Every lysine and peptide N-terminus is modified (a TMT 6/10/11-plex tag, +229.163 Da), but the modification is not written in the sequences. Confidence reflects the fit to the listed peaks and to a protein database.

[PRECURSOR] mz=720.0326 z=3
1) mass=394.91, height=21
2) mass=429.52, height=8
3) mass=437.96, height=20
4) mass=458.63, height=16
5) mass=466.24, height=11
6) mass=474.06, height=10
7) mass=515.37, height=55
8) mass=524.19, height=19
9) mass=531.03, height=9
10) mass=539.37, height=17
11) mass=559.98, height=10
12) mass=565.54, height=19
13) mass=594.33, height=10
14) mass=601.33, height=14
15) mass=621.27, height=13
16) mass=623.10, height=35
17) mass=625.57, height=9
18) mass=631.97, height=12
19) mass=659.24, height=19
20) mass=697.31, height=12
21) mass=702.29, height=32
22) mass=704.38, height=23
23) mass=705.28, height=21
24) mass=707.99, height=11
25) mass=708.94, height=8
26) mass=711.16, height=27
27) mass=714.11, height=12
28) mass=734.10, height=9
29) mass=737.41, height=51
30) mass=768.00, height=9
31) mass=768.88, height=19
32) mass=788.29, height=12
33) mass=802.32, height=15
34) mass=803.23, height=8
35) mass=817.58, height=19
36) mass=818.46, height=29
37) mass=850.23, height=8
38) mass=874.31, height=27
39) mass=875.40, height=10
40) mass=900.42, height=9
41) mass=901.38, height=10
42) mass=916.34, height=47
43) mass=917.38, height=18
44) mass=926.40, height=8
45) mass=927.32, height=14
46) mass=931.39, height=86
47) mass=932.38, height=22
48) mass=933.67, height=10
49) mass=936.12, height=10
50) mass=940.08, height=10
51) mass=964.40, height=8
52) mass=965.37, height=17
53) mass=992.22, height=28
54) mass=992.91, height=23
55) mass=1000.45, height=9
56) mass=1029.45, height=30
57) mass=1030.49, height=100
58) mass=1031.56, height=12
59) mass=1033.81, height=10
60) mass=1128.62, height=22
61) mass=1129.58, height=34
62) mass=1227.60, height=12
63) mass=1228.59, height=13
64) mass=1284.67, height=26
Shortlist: {"DWQEQLVVGHNVSFDR": "secure, 99%"}
Modifications: only the fixed ones | Elemental formula: C93[13C]4H145N26[15N]O29 | Matched intensity: 59% | Cleavages seen: 11 of 15 | Protein: DNA polymerase subunit gamma-1 (POLG, P54098) | Position in protein: 260-275 | Species: Homo sapiens | Measured neutral mass: 2157.076 Da
Assigned peaks: y8^2+ at 466.24 | b6^2+ or y9^2+ at 515.37 | y4 at 524.19 | y10^2+ at 565.54 | y5 at 623.10 | b3 at 659.24 | b10-18^2+ at 702.29 | precursor-18^3+ at 714.11 | y6 at 737.41 | b11^2+ at 768.88 | b4 at 788.29 | y7 at 874.31 | y7 isotope at 875.40 | b5 at 916.34 | b5 isotope at 917.38 | y8 at 931.39 | y8 isotope at 932.38 | b15^2+ at 992.91 | b6 at 1029.45 | y9 at 1030.49 | y9 isotope at 1031.56 | b7 at 1128.62 | y10 at 1129.58 | b8 at 1227.60 | b9 at 1284.67

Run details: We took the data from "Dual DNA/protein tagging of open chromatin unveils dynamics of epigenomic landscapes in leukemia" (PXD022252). Organism(s): Homo sapiens. The study introduces iDAPT, a combined transposase/peroxidase method that tags DNA and proteins at accessible chromatin, and uses iDAPT-MS to identify proteins bound to open chromatin. It was applied to human leukemia cell lines, including granulocytic differentiation of acute promyelocytic leukemia cells. Conditions are multiplexed by TMT labelling within each run. Conditions of this sample: material: nuclear lysate; extract: streptavidin enrichment of biotin-tagged chromatin proteins. Digestion enzyme: trypsin. Instrument used: LTQ Orbitrap. Fragmentation used: CID. Expect fragment mass errors of up to 0.5 m/z.